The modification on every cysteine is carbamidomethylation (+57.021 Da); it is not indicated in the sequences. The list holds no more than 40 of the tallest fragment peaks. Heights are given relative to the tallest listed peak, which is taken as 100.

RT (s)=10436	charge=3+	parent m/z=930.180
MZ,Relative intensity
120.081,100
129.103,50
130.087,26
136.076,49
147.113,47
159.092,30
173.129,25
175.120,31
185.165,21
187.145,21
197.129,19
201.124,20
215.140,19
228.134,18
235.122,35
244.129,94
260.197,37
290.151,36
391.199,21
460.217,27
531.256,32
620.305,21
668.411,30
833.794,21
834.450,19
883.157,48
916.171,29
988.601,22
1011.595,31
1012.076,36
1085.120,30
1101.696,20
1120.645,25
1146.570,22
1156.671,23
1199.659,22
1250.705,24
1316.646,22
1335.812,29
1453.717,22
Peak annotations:
120.08: imm. F
129.10: y1-H2O
130.09: y1-NH3
147.11: y1
173.13: IS-CO internal
187.15: TI-CO internal
197.13: TI-H2O internal
201.12: IS internal
215.14: TI internal
228.13: IN internal
235.12: HP internal
260.20: y2
290.15: b2
391.20: b3
460.22: b4-H2O
531.26: b5-H2O
620.31: b6
668.41: y12++
833.79: y23+++
988.60: y9
1011.60: y18++
1085.12: y19++
1101.70: y10
1120.65: y20++
1146.57: b10
1199.66: y22++
1316.65: b12
1335.81: y12
1453.72: b13
Putative peptide: [+43.0058]-VFTSAAFHELGLHPHLISTINTVLK (firm)
PTMs: carbamylation on the N-terminus
Formula: C129H202N34O35
Theoretical neutral mass: 2787.5072 Da
Explained intensity: 68%
Protein match: ATP-dependent DNA helicase DDX31 (DDX31, Q9H8H2)
Organism: Homo sapiens
Measured neutral mass: 2787.518 Da
Order not fixed by the main ion series: V1-F2, S4-A5, H8-L10, G11-L12, P14-H15, I17-V23

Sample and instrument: The sample under study is from Homo sapiens. Method-development study that tests isoelectric focusing of peptides on immobilized pH gradient (IPG) strips as a first fractionation dimension for deep shotgun proteomics of HEK293 cells. Different strip types, strip cutting schemes (e.g. 6 versus 24 pieces), peptide loads (25 µg, 250 µg, 1 mg) and elution steps were compared, with unfractionated digests as reference. Digestion: trypsin. The method of fragmentation was HCD.